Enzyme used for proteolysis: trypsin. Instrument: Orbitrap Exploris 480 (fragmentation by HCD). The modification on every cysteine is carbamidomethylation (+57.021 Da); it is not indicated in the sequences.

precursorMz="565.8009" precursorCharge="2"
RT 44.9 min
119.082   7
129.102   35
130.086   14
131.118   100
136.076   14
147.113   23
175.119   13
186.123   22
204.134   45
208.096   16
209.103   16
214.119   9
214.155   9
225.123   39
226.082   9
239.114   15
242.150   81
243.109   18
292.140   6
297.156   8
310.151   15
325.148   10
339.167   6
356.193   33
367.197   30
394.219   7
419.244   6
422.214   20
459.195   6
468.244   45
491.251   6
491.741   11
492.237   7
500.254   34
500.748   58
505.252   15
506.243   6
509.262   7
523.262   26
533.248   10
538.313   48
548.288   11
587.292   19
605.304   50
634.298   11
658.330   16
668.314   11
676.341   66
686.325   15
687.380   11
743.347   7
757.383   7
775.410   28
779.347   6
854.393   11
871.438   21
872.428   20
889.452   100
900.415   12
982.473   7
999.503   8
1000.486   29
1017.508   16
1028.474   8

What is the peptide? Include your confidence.
IQNVAHTYGK
Match confidence: secure

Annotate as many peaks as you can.
y1	147.113
y2	204.134
y3	367.197
y4	468.244
y5	605.304
y6	676.341
y7	775.410
y8	889.452
y9	1017.508
y9++	509.262
b2	242.150
b3	356.193
y1-H2O	129.102
y1-NH3	130.086
y2-H2O	186.123
y5-H2O	587.292
y6-H2O	658.330
y8-H2O	871.438
y8-NH3	872.428
y9-H2O	999.503
y9-NH3	1000.486
y9-H2O++	500.254
y9-NH3++	500.748
b2-NH3	225.123
b3-NH3	339.167
a2	214.155
int. AH	209.103
int. NV	214.119
int. HT	239.114
int. QN	243.109
int. AHT-H2O	292.140
int. AHT	310.151
int. NVAH	422.214
int. HTYG	459.195
imm. Y	136.076

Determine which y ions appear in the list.
y1, y2, y3, y4, y5, y6, y7, y8 and y9.

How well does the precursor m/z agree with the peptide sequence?
From the calculated m/z, 565.8013, an error of -0.7 ppm follows.

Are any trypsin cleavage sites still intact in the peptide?
None were missed.